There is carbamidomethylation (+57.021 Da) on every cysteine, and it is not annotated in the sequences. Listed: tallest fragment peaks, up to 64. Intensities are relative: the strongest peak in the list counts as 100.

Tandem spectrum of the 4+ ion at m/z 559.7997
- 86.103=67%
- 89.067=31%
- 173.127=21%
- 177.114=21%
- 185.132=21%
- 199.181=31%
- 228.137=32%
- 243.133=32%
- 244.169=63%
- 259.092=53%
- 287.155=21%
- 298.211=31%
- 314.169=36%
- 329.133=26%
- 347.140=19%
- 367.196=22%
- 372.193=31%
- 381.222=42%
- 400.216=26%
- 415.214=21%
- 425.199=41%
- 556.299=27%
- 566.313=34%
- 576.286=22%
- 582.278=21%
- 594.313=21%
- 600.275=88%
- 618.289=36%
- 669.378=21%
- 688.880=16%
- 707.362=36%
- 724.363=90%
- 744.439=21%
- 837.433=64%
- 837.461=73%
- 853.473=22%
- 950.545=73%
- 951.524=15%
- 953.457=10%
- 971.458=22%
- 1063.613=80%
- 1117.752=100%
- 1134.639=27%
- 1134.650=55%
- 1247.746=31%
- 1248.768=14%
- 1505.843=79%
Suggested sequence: MGSALASLEEIALILNQTHPK
Certainty: near certain, 99%
Modifications: none; Chemical formula: C98H166N26O31S; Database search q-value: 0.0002; Neutral mass: 2235.170 Da; Residues the ladder does not order: M1-A4, L5-A6, N16-T18, P20-K21
Annotation: y2 = 244.169, y3 = 381.222, y6 = 724.363, y7 = 837.461, y8 = 950.545, y9 = 1063.613, y10 = 1134.650, y11 = 1247.746, y13 = 1505.843, y15++ = 853.473, b4 = 347.140, b7 = 618.289, b4-H2O = 329.133, b7-H2O = 600.275, b10-H2O = 971.458, internal LE = 243.133, internal EE = 259.092, internal IAL = 298.211, internal EIA = 314.169

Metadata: Recorded for this sample: organism: Helicobacter pylori. The peptides result from digestion with trypsin.